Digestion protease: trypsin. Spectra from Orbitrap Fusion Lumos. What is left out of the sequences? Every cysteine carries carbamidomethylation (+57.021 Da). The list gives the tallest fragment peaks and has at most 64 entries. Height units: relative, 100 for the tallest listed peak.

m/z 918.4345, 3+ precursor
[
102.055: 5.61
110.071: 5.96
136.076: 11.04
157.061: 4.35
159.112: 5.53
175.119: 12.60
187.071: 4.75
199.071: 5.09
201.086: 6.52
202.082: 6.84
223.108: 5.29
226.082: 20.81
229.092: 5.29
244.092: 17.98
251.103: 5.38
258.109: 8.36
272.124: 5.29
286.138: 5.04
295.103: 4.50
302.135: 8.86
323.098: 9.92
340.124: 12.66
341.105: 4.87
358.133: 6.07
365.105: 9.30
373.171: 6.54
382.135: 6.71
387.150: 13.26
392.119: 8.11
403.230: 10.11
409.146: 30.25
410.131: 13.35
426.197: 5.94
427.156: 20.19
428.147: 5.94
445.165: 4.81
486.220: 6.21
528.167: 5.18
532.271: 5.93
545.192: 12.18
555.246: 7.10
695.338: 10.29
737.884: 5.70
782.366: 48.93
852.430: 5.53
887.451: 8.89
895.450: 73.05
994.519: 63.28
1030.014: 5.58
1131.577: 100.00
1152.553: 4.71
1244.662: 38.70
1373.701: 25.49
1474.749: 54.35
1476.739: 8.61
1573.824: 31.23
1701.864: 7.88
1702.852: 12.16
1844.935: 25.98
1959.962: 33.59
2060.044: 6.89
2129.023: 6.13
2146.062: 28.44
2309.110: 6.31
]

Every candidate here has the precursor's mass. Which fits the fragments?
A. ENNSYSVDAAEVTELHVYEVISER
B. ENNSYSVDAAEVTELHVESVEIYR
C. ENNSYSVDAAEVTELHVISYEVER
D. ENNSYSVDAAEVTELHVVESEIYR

Answer: C (ENNSYSVDAAEVTELHVISYEVER). A count of matched b and y ions gives 19 for A, 19 for B, 23 for C and 19 for D.

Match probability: 99%
Peak annotations:
y1+	175.12
y3+	403.23
y4+	532.27
y5+	695.34
y6+	782.37
y7+	895.45
y8+	994.52
y9+	1131.58
y10+	1244.66
y11+	1373.70
y12+	1474.75
y12++	737.88
y13+	1573.82
y14+	1702.85
y15++	887.45
y16+	1844.94
y17+	1959.96
y18++	1030.01
y19+	2146.06
y20+	2309.11
b2+	244.09
b3+	358.13
b4+	445.17
y19-NH3+	2129.02
b2-H2O+	226.08
b3-H2O+	340.12
b3-NH3+	341.11
b4-H2O+	427.16
a1+	102.06
DA internal	187.07
AE internal	201.09
NS internal	202.08
SY-CO internal	223.11
NN internal	229.09
SY internal	251.10
DAA internal	258.11
AAE internal	272.12
VDA internal	286.14
SVD internal	302.14
SVDA internal	373.17
DAAE internal	387.15
immonium H	110.07
immonium Y	136.08